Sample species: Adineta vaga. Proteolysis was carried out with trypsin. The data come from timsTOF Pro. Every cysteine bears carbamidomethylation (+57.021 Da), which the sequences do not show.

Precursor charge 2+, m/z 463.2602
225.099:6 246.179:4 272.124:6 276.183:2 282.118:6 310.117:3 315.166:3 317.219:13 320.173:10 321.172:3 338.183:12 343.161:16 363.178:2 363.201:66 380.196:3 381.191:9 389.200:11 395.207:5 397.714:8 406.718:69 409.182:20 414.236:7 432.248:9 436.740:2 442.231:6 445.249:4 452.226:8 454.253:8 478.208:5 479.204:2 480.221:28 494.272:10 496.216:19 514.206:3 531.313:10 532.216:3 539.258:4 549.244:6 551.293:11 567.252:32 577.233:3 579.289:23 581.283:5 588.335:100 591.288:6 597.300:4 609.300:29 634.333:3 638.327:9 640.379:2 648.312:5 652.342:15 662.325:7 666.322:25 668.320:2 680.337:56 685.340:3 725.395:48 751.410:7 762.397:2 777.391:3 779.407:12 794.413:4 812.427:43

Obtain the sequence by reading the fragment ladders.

The precursor ion at m/z 463.2602 carries charge 2+, so its neutral mass is 924.506 Da.

Series: y; read from: C-terminus; start: water plus a proton (19.018):
y2 246.179: +227.161 = a gap, perhaps K + V
y3 317.219: +71.040 = A
y4 432.248: +115.029 = D
y5 531.313: +99.065 = V
y6 588.335: +57.022 = G
y7 725.395: +137.060 = H
y8 812.427: +87.032 = S
Spacing between the final y ion and MH+: 113.09 = L/I

b-ion ladder, read starting at the N-terminus, from a single proton (1.007):
b ion 338.183: +337.176 = residues left unassigned
b ion 395.207: +57.024 = G
b ion 494.272: +99.065 = V
b ion 609.300: +115.028 = D
b ion 680.337: +71.037 = A
b ion 779.407: +99.070 = V
Delta (MH+ - H2O - last b): 128.10 = K

ISHGVDAVK is the matched peptide, and its calculated mass is 924.503 Da. The mass differences alone cannot distinguish L from I.

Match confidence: 99%
Ions assigned:
m/z 225.099: internal SH
m/z 246.179: y2
m/z 272.124: internal GVD
m/z 282.118: internal SHG
m/z 317.219: y3
m/z 320.173: b3-H2O
m/z 338.183: b3
m/z 343.161: internal GVDA
m/z 363.201: y7²⁺
m/z 381.191: internal SHGV
m/z 395.207: b4
m/z 397.714: y8-H2O²⁺
m/z 406.718: y8²⁺
m/z 409.182: internal HGVD
m/z 414.236: y4-H2O
m/z 432.248: y4
m/z 454.253: precursor-H2O²⁺
m/z 494.272: b5
m/z 531.313: y5
m/z 588.335: y6
m/z 591.288: b6-H2O
m/z 609.300: b6
m/z 652.342: a7
m/z 662.325: b7-H2O
m/z 680.337: b7
m/z 725.395: y7
m/z 751.410: a8
m/z 779.407: b8
m/z 794.413: y8-H2O
m/z 812.427: y8